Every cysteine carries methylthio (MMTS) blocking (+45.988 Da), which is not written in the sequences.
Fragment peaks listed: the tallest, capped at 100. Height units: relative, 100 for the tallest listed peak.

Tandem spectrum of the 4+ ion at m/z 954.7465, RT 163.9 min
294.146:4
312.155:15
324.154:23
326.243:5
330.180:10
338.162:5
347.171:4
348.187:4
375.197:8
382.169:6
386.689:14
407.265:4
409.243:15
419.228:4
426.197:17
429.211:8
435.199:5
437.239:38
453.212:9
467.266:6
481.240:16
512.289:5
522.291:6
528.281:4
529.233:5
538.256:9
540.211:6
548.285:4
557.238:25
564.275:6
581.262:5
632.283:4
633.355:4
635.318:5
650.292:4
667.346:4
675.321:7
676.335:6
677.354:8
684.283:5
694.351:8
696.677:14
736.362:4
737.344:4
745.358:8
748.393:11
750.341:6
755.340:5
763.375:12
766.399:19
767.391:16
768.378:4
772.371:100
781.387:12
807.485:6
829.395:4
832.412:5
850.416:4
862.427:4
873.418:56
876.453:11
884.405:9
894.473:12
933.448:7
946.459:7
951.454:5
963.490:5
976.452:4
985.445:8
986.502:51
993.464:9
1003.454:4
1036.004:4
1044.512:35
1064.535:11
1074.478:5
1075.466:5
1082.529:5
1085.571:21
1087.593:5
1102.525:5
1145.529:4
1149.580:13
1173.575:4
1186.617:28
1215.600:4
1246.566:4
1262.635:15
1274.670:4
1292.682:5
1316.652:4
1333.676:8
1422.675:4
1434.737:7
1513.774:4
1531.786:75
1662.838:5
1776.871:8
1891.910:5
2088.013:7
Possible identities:
- ISFFAQSLSTPIPEPLPVDNMPTFTVLTPHYAER (90%)
Formula: C177H267N41O51S
Theoretical neutral mass: 3814.9280 Da
Mass error: +7.6 ppm
Precursor neutral mass: 3814.957 Da
Order not fixed by the main ion series: I1-F3, F4-Q6, S9-I12, P13-E14, P15-L16, P17-V18, A32-R34
Assigned peaks: 312.16: int(PVD), 324.15: int(PEP), 330.18: b_3-H2O, 338.16: y_5^2, 347.17: int(FAQ), 348.19: b_3, 375.20: y_3, 386.69: y_6^2, 407.27: int(PLPV), 409.24: int(TPIP), 426.20: int(PVDN), 437.24: int(PIPE), 453.21: int(SFFA), 522.29: int(PLPVD), 538.26: y_4, 548.29: b_5-H2O, 557.24: int(PVDNM), 633.36: int(PEPLPV), 667.35: y_11^2, 675.32: y_5, 676.34: b_6-H2O, 694.35: b_6, 696.68: y_18^3, 755.34: y_6-NH3, 763.38: b_7-H2O, 766.40: y_13^2, 772.37: y_6, 781.39: b_7, 873.42: y_7, 876.45: b_8-H2O, 894.47: b_8, 946.46: y_16^2, 963.49: b_9-H2O, 986.50: y_8, 1036.00: y_18-NH3^2, 1044.51: y_18^2, 1064.54: b_10-H2O, 1085.57: y_9, 1149.58: y_20^2, 1186.62: y_10, 1262.64: y_22^2, 1274.67: b_12-H2O, 1292.68: b_12, 1316.65: y_11-NH3, 1333.68: y_11, 1434.74: y_12, 1513.77: y_13-H2O, 1531.79: y_13, 1662.84: y_14, 1776.87: y_15, 1891.91: y_16, 2088.01: y_18

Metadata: The sample material stems from Saccharomyces cerevisiae. Experimental condition: material: whole cell lysate, affinity pulldown eluate; medium: YPD; time: mid-exponential phase. The proteins had been digested by trypsin. Acquisition was done on Q Exactive.